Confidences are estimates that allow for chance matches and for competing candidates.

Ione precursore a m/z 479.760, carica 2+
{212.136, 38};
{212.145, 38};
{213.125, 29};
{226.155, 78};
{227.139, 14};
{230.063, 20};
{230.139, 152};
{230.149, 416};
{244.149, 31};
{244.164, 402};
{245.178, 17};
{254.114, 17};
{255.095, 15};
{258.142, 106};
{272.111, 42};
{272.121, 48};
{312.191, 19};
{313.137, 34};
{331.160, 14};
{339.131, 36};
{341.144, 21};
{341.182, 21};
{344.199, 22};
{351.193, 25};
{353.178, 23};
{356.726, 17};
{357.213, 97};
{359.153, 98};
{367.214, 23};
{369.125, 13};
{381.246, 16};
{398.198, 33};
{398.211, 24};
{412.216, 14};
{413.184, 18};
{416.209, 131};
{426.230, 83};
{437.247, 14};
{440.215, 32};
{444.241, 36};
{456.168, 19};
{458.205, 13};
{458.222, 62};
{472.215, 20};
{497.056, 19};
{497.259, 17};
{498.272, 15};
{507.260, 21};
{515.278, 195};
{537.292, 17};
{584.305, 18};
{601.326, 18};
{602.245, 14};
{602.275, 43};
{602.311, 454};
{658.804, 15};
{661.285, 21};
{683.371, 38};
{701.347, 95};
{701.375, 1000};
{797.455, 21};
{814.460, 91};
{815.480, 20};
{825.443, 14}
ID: (cam)-SIVSVGDPK
Probability: 0.90
Competing matches: none found
Mods: carbamidomethylation on the N-terminus; Elemental formula: C41H71N11O15; Calculated monoisotopic mass: 957.5131 Da; Bond coverage: 6 of 8; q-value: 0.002; Neutral mass: 957.505 Da; Order not fixed by the main ion series: G6-D7, P8-K9
Fragment annotation: 226.16 y2-18, 227.14 y2-17, 230.15 a2, 244.16 y2, 258.14 b2, 272.12 int(VGD), 341.18 y3-18, 351.19 y7^2+, 357.21 b3, 359.15 int(SVGD), 398.20 y4-18, 416.21 y4, 426.23 b4-18, 444.24 b4, 497.26 y5-18, 515.28 y5, 584.31 y6-18, 602.31 y6, 683.37 y7-18, 701.38 y7, 814.46 y8

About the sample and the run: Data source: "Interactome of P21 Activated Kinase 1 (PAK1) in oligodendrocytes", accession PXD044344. Taxon: Rattus norvegicus. The study asks which proteins bind P21-activated kinase 1 (PAK1) in oligodendrocytes, to find candidate regulators that keep PAK1 inactive during myelin formation. PAK1 was immunoprecipitated from primary rat oligodendrocyte cultures and its binding partners were identified by mass spectrometry. Sample details: material: primary oligodendrocyte culture cells; treatment: anti-PAK1 immunoprecipitation; time: 4 days in vitro; extract: PAK1 immunoprecipitate, in-gel trypsin digest. The sample was digested using trypsin. The measurements were made on timsTOF Pro.